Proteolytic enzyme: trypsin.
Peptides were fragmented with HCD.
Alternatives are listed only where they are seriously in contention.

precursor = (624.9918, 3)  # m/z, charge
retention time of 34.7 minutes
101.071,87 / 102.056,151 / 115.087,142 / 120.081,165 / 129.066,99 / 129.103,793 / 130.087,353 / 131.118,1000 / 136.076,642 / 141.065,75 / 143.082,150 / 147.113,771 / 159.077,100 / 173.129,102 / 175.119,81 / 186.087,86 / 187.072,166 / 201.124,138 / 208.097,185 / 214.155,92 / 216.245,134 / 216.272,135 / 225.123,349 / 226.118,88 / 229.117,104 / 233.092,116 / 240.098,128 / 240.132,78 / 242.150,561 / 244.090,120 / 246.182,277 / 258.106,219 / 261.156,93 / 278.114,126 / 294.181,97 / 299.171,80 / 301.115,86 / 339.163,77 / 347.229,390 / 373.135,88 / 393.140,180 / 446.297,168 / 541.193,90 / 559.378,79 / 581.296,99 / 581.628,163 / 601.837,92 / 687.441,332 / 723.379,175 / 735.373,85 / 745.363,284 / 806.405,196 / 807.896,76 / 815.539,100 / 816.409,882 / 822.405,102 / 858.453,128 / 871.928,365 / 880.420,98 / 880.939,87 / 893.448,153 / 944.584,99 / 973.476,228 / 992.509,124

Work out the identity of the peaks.
147.113 is y1, 246.182 is y2, 347.229 is y3, 446.297 is y4, 559.378 is y5, 687.441 is y7, 815.539 is y8, 944.584 is y9, 601.837 is y11++, 723.379 is y13++, 816.409 is y15++, 242.150 is b2, 299.171 is b3, 129.103 is y1-H2O, 130.087 is y1-NH3, 807.896 is y15-NH3++, 871.928 is y16-NH3++, 225.123 is b2-NH3, 214.155 is a2, 301.115 is GEN internal, 373.135 is ENE internal, 101.071 is Imm-Q, 102.056 is Imm-E

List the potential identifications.
LQGENEEEEKGAIVTVK
Conf.: high
Not ruled out: none close

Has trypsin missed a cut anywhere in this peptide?
1 in total, after K10.

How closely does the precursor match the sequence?
From the calculated m/z, 624.9898, an error of +3.2 ppm follows.